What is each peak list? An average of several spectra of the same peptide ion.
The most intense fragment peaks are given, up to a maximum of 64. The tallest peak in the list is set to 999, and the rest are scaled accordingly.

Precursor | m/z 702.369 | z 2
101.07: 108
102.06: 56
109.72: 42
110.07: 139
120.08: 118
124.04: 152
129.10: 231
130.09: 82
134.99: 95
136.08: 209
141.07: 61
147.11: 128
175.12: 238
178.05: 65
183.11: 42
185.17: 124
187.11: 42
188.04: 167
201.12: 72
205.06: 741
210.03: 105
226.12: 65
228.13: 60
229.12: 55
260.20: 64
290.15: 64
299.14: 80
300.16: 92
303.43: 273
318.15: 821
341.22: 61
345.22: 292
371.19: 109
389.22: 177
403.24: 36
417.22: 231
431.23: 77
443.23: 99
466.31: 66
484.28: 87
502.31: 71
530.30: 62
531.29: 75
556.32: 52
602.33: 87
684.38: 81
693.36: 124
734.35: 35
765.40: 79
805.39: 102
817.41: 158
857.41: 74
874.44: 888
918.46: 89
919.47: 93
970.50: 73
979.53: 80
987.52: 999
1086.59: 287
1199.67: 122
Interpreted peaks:
141.07  b2-CH4SO
175.12  y1
205.06  b2
290.15  a3
318.15  b3
345.22  y3
389.22  a4
417.22  b4
466.31  b5-CH4SO
502.31  a5
530.30  b5
531.29  y5
602.33  y6
693.36  prec-H2O++
817.41  y8
857.41  y9-NH3
874.44  y9
970.50  y10-NH3
987.52  y10
1086.59  y11
1199.67  y12
Plausible peptides:
  GM[+15.9949]LVLGNTAADGIR | 99%
Modified residues: oxidation on M2
Molecular formula: C58H102N18O20S
Calculated monoisotopic mass: 1402.7238 Da
Intensity explained: 60%

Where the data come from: Material from Escherichia coli was analysed. Acquired with HCD fragmentation.